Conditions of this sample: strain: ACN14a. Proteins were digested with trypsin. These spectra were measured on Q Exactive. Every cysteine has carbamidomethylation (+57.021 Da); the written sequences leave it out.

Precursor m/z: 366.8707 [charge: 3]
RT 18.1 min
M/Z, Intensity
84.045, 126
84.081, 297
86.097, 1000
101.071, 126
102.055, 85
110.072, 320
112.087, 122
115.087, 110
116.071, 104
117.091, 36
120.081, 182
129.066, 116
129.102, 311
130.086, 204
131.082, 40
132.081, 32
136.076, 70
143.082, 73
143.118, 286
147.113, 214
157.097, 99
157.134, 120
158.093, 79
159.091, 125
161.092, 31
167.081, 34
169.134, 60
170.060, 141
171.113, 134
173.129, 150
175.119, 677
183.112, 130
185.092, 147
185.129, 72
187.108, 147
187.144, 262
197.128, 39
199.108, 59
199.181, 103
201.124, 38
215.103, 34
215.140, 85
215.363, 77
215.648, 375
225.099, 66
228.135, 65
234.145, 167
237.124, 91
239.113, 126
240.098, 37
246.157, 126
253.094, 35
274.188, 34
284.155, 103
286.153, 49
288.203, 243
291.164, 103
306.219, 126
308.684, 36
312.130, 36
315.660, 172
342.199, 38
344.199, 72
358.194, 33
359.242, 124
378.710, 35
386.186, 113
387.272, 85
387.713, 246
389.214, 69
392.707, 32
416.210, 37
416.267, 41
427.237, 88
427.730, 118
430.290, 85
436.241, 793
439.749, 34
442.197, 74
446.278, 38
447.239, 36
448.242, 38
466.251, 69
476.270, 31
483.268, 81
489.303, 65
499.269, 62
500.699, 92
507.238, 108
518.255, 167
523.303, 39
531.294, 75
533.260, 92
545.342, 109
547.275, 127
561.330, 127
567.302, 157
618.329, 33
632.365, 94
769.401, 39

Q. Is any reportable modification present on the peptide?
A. No, none.

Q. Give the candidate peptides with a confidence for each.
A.
- GAVPSAADVRR (99%)

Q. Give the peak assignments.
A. 175.119 -> y1, 430.290 -> y3, 215.648 -> y3++, 344.199 -> y6++, 387.713 -> y7++, 436.241 -> y8++, 291.164 -> y8+++, 129.066 -> b2, 228.135 -> b3, 158.093 -> y1-NH3, 378.710 -> y7-H2O++, 427.237 -> y8-H2O++, 427.730 -> y8-NH3++, 101.071 -> a2, 442.197 -> internal PSAAD, 112.087 -> imm. R-NH3